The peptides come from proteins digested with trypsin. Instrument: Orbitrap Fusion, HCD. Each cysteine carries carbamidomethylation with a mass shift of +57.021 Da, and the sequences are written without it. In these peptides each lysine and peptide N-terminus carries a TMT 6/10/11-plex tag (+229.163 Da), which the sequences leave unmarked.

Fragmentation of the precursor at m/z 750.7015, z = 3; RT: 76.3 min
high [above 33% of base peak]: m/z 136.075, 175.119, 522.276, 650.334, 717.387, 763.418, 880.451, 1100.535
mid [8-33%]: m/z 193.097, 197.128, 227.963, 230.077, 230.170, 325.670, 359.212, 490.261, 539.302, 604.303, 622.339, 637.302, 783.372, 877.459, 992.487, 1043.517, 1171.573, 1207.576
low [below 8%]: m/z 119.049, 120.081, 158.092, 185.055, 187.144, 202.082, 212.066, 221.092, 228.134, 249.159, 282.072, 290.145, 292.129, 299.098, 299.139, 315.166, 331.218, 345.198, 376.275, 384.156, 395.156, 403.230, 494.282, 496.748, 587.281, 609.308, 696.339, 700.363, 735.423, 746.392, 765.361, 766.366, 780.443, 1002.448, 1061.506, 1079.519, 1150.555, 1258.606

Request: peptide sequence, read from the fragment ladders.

The neutral mass calculated from the precursor m/z 750.7015 and charge 3+ is 2249.083 Da.

y ions read from the C-terminal end; the starting point is water plus a proton (19.018):
y1 175.119: +156.101 = R
y2 290.145: +115.026 = D
y3 403.230: +113.085 = L/I
y4 490.261: +87.031 = S
y5 604.303: +114.042 = N
y6 717.387: +113.084 = L/I
y7 880.451: +163.064 = Y
y8 1043.517: +163.066 = Y
y9 1100.535: +57.018 = G
y10 1171.573: +71.038 = A
y11 1258.606: +87.033 = S
MH+ minus the last y ion: 991.48 = an unread stretch

Reading the b ions from the N-terminus, with a proton (1.007) as the start:
b1 359.212: +358.205 = E with the terminal +229.16
b2 522.276: +163.064 = Y
b3 650.334: +128.058 = Q
b4 763.418: +113.084 = L/I
b5 877.459: +114.041 = N
b6 992.487: +115.028 = D
b7 1079.519: +87.032 = S
b8 1150.555: +71.036 = A
b9 1207.576: +57.021 = G

matched_peptide = EYQLNDSAGYYLNSLDR; calculated_mass = 2249.080 Da. These steps cannot tell L from I.

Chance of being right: 99%
Fragment annotation: imm. Y at 136.075, y1-17 at 158.092, y1 at 175.119, internal-GY-28 at 193.097, internal-NS at 202.082, internal-GY at 221.092, internal-LN at 228.134, internal-ND at 230.077, whole tag at 230.170, y2 at 290.145, internal-YQ at 292.129, internal-LNS at 315.166, a1 at 331.218, b1 at 359.212, internal-GYY at 384.156, y3 at 403.230, y4 at 490.261, a2 at 494.282, b2 at 522.276, y5-17 at 587.281, y5 at 604.303, a3 at 622.339, b3 at 650.334, y6-17 at 700.363, y6 at 717.387, a4 at 735.423, b4-17 at 746.392, b4 at 763.418, b5 at 877.459, y7 at 880.451, b6 at 992.487, y8 at 1043.517, b7-18 at 1061.506, b7 at 1079.519, y9 at 1100.535, b8 at 1150.555, y10 at 1171.573, b9 at 1207.576, y11 at 1258.606